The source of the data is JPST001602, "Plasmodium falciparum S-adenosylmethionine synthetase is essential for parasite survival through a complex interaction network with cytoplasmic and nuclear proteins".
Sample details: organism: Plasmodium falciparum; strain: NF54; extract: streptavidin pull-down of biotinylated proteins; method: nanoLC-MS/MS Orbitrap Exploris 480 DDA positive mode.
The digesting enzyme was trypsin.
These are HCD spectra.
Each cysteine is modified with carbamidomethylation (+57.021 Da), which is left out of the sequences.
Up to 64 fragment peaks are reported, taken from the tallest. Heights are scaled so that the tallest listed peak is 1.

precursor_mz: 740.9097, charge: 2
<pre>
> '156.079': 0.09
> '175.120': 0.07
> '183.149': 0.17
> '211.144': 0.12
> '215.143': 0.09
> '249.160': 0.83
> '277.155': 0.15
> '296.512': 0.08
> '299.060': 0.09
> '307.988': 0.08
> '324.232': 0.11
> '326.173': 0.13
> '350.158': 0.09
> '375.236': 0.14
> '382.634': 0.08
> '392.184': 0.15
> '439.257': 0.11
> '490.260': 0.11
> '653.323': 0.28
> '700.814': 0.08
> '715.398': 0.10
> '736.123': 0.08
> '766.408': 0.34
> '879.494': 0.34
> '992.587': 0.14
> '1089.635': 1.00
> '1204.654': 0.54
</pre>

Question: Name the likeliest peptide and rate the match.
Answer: YIDPLLLYDISR [99%]

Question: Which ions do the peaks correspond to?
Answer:
y1	175.120
int PL-CO	183.149
int PL	211.144
a2	249.160
b2	277.155
int IDP	326.173
y3	375.236
b3	392.184
int IDPL	439.257
y4	490.260
y5	653.323
b6	715.398
y6	766.408
y7	879.494
y8	992.587
y9	1089.635
y10	1204.654

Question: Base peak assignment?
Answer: The annotation at m/z 1089.635 is y9, which stands for the last 9 residues (PLLLYDISR), charge 1+.

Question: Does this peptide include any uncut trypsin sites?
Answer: Missed sites: 0.

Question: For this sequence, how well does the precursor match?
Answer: Expected m/z 740.9059; deviation +5.1 ppm.

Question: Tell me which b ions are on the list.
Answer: b2, b3 and b6.